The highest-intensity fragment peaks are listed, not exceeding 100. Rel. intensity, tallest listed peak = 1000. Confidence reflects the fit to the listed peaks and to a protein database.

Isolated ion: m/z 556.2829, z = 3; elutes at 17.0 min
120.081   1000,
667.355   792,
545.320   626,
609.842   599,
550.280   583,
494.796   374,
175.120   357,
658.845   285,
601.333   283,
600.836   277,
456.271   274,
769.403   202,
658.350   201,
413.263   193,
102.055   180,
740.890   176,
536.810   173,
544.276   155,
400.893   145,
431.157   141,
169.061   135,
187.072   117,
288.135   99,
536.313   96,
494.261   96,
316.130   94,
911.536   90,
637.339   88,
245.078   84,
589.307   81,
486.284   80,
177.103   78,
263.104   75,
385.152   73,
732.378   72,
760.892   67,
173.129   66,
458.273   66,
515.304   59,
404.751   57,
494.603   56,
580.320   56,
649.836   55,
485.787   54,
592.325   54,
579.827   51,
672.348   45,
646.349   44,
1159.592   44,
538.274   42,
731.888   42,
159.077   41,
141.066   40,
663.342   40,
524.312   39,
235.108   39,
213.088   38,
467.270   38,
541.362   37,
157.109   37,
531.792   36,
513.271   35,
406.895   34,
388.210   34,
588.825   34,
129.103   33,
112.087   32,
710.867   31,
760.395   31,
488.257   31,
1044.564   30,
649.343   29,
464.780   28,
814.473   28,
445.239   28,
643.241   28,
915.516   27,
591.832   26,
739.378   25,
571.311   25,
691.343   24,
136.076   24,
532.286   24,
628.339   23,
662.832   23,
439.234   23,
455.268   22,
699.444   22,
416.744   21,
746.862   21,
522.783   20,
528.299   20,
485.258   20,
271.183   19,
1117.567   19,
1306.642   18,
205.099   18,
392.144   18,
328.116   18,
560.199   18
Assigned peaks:
120.081,immonium F
667.355,y11++
545.320,y9++
609.842,y10++
550.280,parent-H2O+++
494.796,y8++
175.120,y1
658.845,y11-NH3++
601.333,y10-NH3++
600.836,y10-H2O++
769.403,y13++
658.350,y11-H2O++
413.263,y7++
102.055,a1
740.890,y12++
536.810,y9-NH3++
431.157,b4-H2O
169.061,b2-H2O
187.072,b2
536.313,y9-H2O++
494.261,y12+++
316.130,b3-H2O
245.078,internal-DE
486.284,y8-NH3++
177.103,internal-GF-CO
263.104,internal-FD
732.378,y12-NH3++
760.892,y13-NH3++
404.751,y7-NH3++
731.888,y12-H2O++
159.077,a2
235.108,internal-FD-CO
541.362,y4
157.109,y1-H2O
513.271,y13+++
112.087,immonium R-NH3
760.395,y13-H2O++
445.239,y11+++
136.076,immonium Y
746.862,b13++
271.183,y4++
205.099,internal-GF
392.144,internal-FDE
560.199,b5-H2O
Interpretation: EGFDETYGARPLRR, probability 0.99
Modified residues: none
Formula: C72H111N23O23
Precursor error: +2.7 ppm
Share of listed intensity explained: 75%
Neutral mass: 1665.827 Da
Residues whose order the peaks leave open: G8-R10, P11-R13

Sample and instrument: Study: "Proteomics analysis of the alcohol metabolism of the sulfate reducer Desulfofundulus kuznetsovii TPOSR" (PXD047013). The origin of the sample is Desulfofundulus sp. TPOSR. Conditions of this sample: strain: TPOSR (DSM 110707); genome: GCF_011393055.1; material: cells; treatment: lactate (20 mM) as electron donor; time: mid-exponential phase. Proteins were digested with trypsin. The fragmentation method was HCD, and the measurements were made on Orbitrap Exploris 480.